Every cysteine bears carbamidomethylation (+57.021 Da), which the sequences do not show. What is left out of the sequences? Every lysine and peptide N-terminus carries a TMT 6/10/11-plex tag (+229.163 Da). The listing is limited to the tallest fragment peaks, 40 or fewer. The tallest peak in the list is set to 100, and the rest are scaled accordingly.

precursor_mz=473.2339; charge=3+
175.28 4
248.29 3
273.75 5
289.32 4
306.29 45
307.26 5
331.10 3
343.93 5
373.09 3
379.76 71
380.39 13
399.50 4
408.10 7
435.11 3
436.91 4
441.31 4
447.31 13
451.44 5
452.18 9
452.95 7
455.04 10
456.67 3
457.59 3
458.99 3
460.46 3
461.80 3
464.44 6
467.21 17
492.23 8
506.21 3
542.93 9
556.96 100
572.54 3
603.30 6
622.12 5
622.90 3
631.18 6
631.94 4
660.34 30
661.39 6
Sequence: CRPDGPAEMR
Match probability: 0.99
Elemental formula: C54[13C]4H97N18[15N]O18S2
Calculated mass: 1416.6805 Da
Error: -0.4 ppm
Matched intensity: 66%
From protein: Uncharacterized protein (PAPYR_6547, A0ABQ8UF06)
Species: Paratrimastix pyriformis
Order taken from the database: C1-R2, P3-D4
What each peak is: 175.28 is y1, 306.29 is y2, 435.11 is y3, 506.21 is y4, 603.30 is y5, 660.34 is y6, 436.91 is y8++, 379.76 is b4++, 492.23 is b7++, 556.96 is b8++, 467.21 is precursor-H2O+++, 661.39 is y6 iso1

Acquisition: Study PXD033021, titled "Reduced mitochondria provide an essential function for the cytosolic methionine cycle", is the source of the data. organism=Paratrimastix pyriformis. The sample: material: cells; tmt channels: differential centrifugation subcellular fractions (LOPIT). The proteins had been digested by trypsin. Precursors were fragmented using CID; instrument: Orbitrap Fusion. Fragment tolerance: 0.5 m/z.